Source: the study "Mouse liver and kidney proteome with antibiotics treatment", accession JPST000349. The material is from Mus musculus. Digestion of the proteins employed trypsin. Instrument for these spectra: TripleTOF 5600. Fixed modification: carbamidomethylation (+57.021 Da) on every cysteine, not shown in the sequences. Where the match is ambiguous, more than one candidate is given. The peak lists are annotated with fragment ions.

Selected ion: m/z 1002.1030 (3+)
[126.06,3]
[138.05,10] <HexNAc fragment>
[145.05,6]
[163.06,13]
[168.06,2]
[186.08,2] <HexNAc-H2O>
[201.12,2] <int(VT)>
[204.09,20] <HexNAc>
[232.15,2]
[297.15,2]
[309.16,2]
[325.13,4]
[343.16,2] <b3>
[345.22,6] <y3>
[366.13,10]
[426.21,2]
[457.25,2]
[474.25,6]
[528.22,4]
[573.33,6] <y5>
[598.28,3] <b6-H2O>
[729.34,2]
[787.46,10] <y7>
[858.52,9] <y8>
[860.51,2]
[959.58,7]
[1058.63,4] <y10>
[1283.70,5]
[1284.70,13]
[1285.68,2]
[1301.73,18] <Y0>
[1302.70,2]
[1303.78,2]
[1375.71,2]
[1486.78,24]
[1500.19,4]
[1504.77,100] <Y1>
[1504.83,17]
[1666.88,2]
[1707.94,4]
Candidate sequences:
- EN[+1702.5813]VTATLVELGR, 0.90
Modified residues: an N-glycan of composition HexNAc2Hex8 on N2; Mass error: +2.4 ppm; Share of listed intensity explained: 57%; Precursor neutral mass: 3003.287 Da; Order taken from the database: E1-N2, T6-L7, V8-E9, L10-R12